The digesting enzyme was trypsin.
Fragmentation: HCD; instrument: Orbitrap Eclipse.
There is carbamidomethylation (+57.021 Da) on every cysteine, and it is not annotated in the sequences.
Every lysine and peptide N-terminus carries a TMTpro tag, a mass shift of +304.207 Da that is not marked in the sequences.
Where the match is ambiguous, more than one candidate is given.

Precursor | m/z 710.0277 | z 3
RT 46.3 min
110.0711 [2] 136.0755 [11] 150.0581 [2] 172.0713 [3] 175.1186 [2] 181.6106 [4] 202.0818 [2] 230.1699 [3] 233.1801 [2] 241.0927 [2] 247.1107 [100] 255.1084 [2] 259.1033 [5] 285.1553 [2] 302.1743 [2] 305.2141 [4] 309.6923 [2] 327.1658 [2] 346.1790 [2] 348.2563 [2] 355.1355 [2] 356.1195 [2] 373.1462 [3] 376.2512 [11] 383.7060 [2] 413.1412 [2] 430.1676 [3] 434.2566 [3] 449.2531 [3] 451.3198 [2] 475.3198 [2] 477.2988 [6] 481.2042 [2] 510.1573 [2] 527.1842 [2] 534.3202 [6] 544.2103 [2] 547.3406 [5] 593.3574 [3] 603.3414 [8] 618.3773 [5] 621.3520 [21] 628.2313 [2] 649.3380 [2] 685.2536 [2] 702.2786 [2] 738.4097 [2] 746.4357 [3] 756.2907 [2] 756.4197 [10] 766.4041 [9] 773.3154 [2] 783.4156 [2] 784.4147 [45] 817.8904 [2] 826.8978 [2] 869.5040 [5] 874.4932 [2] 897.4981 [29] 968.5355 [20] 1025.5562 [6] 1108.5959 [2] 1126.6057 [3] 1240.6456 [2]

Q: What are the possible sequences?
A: ATGSYIAGTNGNSNGLVPM
Estimated probability: 0.99
Lower-ranked matches: none

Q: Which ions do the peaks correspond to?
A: 136.08 is Y immonium; 150.06 is y1; 172.07 is NG internal; 202.08 is NS internal; 241.09 is GNS-H2O internal; 247.11 is y2; 259.10 is GNS internal; 285.16 is NGL internal; 305.21 is whole tag; 346.18 is y3; 348.26 is a1; 373.15 is NGNS internal; 376.25 is b1; 477.30 is b2; 534.32 is b3; 593.36 is a4; 603.34 is b4-H2O; 621.35 is b4; 756.42 is a5; 766.40 is b5-H2O; 784.41 is b5; 869.50 is a6; 897.50 is b6; 968.54 is b7; 1025.56 is b8; 1108.60 is b9-H2O; 1126.61 is b9; 1240.65 is b10

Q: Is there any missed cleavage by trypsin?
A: No, none.